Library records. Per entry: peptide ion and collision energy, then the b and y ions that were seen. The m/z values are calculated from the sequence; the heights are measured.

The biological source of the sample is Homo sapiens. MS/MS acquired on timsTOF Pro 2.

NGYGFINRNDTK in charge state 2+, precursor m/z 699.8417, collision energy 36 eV
[335.135,999] b3
[539.225,904] b5
[860.458,591] y7
[1007.527,467] y8
[1064.548,809] y9
[1151.523,481] b10

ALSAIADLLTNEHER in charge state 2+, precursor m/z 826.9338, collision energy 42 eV
[272.160,342] b3
[304.162,282] y2
[343.198,554] b4
[441.220,415] y3
[456.282,234] b5
[527.319,551] b6
[570.263,204] y4
[642.346,551] b7
[684.306,272] y5
[755.430,576] b8
[785.354,559] y6
[868.514,204] b9
[898.438,536] y7
[969.562,224] b10
[1011.522,536] y8
[1083.604,242] b11
[1126.549,488] y9
[1197.586,999] y10
[1212.647,231] b12
[1310.670,307] y11
[1349.706,239] b13
[1381.707,297] y12
[1468.739,101] y13
[1478.749,81] b14

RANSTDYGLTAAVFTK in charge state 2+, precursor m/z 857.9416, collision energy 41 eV
[248.160,759] y2
[395.229,856] y3
[645.295,586] b6
[808.358,676] b7
[865.380,240] b8
[907.525,999] y9
[978.464,683] b9
[1070.588,323] y10
[1079.512,571] b10
[1150.549,894] b11
[1221.586,841] b12
[1320.654,173] b13

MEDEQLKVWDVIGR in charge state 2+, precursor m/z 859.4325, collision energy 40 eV
[345.224,603] y3
[444.293,649] y4
[505.160,506] b4
[559.320,493] y5
[633.218,750] b5
[745.399,999] y6
[746.303,455] b6
[844.468,485] y7
[874.398,270] b7
[972.562,599] y8
[973.466,232] b8
[1085.647,438] y9
[1274.572,421] b10

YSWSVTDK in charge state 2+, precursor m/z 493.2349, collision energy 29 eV
[251.103,421] b2
[437.182,294] b3
[549.288,646] y5
[623.282,235] b5
[735.367,999] y6

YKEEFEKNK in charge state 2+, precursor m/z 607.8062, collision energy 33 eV
[261.156,890] y2
[292.166,404] b2
[389.251,652] y3
[421.208,999] b3
[550.251,228] b4
[665.362,652] y5
[697.319,688] b5
[794.404,347] y6
[826.362,595] b6
[923.447,714] y7
[1051.542,399] y8
[1068.500,202] b8

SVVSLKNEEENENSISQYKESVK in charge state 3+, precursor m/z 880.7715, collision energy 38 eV
[373.208,740] b4
[590.351,977] y5
[614.387,629] b6
[753.414,880] y6
[780.363,999] b14^2+
[827.900,799] y14^2+
[857.473,407] b8
[880.421,992] b16^2+
[881.473,621] y7
[1081.589,237] y9
[1227.603,407] y21^2+
[1282.664,562] y11
[1472.686,733] b13

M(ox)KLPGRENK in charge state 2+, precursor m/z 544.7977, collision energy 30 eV
[261.156,697] y2
[276.138,203] b2
[389.222,505] b3
[603.321,463] y5
[700.374,999] y6
[813.458,406] y7

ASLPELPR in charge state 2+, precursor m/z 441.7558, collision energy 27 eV
[272.160,617] b3
[272.172,853] y2
[385.256,579] y3
[514.298,713] y4
[611.340,999] b6
[611.351,643] y5
[724.435,897] y6

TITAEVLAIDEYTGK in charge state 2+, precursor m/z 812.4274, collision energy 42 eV
[305.182,525] y3
[316.187,941] b3
[468.245,531] y4
[516.266,999] b5
[615.335,635] b6
[712.315,329] y6
[799.456,450] b8
[825.399,629] y7
[896.436,260] y8
[912.540,641] b9
[1009.520,347] y9
[1108.589,468] y10
[1237.631,208] y11
[1477.742,52] b14

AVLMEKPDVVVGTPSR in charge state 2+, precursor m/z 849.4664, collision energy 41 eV
[359.204,189] y3
[517.273,560] y5
[544.280,472] b5
[672.375,162] b6
[715.410,641] y7
[814.478,540] y8
[884.455,439] b8
[983.523,776] b9
[1026.558,999] y10
[1082.591,493] b10
[1181.660,378] b11
[1283.695,405] y12
[1339.729,432] b13
[1414.736,446] y13